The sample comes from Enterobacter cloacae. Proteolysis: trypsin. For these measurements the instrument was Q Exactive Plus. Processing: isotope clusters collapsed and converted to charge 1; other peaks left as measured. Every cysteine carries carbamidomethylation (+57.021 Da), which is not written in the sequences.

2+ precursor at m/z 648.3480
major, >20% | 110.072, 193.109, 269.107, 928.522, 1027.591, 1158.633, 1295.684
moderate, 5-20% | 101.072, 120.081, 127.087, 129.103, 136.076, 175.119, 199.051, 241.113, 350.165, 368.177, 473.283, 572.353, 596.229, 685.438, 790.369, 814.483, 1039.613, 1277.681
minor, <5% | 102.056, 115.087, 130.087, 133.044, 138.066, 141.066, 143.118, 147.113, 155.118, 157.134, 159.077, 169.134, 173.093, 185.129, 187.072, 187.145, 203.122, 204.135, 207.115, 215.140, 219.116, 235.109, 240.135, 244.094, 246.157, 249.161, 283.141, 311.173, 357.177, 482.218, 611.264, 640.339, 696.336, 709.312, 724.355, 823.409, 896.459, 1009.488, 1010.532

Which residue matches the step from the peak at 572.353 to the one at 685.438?
Peak-to-peak difference 113.085; matches leucine or isoleucine (L/I), residue mass 113.084.

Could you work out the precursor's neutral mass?
Result 1294.681 Da; calc: (m/z − 1.00728) × 2.

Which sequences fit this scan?
* HMVNELVANLR 99%

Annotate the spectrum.
175.119 = y1; 473.283 = y4; 572.353 = y5; 685.438 = y6; 814.483 = y7; 928.522 = y8; 1027.591 = y9; 1158.633 = y10; 269.107 = b2; 368.177 = b3; 482.218 = b4; 611.264 = b5; 823.409 = b7; 350.165 = b3-H2O; 241.113 = a2; 1295.684 = precursor; 244.094 = internal NE; 357.177 = internal NEL; 102.056 = E immonium; 110.072 = H immonium